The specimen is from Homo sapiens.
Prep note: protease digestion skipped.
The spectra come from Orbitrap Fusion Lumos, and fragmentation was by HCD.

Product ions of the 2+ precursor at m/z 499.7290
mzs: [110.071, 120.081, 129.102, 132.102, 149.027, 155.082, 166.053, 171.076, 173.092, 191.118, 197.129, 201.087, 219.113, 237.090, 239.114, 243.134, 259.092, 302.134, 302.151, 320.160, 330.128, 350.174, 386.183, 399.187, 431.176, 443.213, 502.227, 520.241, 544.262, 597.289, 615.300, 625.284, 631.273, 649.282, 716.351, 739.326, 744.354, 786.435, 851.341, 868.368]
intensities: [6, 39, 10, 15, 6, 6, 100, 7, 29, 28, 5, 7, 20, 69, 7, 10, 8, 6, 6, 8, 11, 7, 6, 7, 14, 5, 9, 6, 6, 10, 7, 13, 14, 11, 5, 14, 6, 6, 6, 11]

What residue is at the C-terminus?
Methionine, i.e. M.

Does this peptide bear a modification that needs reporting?
Yes, this peptide has oxidation on M9.

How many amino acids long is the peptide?
It has 9 residues.

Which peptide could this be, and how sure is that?
FATAEEIAM[Oxidation]
Confidence: high

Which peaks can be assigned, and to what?
ion	m/z
immonium F	120.081
y1	166.053
y2-64	173.092
a2	191.118
internal AE	201.087
b2	219.113
y2	237.090
internal EI	243.134
internal EE	259.092
internal TAE	302.134
b3-18	302.151
b3	320.160
internal AEE	330.128
y3	350.174
internal TAEE	431.176
internal AEEI	443.213
b5-18	502.227
b5	520.241
y5-64	544.262
y6-64	615.300
b6-18	631.273
b6	649.282
y7-64	716.351
b7-18	744.354
Likely co-fragmented peptide: VPDSPENEL/2 at m/z 500.24, with y1 132.102, b2 197.129, b4 399.187, b6 625.284, b7 739.326, b8 868.368